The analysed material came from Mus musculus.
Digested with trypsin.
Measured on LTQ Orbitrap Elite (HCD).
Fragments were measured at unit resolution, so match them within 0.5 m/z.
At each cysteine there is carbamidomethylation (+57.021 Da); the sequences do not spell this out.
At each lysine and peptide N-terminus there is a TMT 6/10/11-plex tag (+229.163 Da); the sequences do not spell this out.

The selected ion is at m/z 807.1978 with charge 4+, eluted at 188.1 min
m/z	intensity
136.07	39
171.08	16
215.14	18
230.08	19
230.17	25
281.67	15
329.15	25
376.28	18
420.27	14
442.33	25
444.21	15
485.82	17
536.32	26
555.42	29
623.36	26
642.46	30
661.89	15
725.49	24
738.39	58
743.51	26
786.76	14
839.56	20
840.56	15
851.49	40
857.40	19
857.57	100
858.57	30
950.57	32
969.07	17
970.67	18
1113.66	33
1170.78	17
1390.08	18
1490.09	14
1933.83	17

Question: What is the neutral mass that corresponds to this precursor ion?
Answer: Applying (m/z − 1.00728) × 4 yields 3224.762 Da.

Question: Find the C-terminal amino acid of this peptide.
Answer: It is lysine (K).

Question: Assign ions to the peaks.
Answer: 376.28 [y1 +K], 536.32 [y2 +C], 623.36 [y3 +S], 738.39 [y4 +D], 851.49 [y5 +I], 950.57 [y6 +V], 1113.66 [y7 +Y], 329.15 [b1 +V], 442.33 [b2 +I], 555.42 [b3 +L], 642.46 [b4 +S], 743.51 [b5 +T], 857.57 [b6 +N], 970.67 [b7 +I], 485.82 [b7++], 1170.78 [b9 +AE], 969.07 [y15-H2O++], 725.49 [b5-H2O], 839.56 [b6-H2O], 136.07 [immonium Y], 858.57 [b6 M+1]

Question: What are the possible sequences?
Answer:
  VILSTNIAETSITINDVVYVIDSCK (confidence 99%)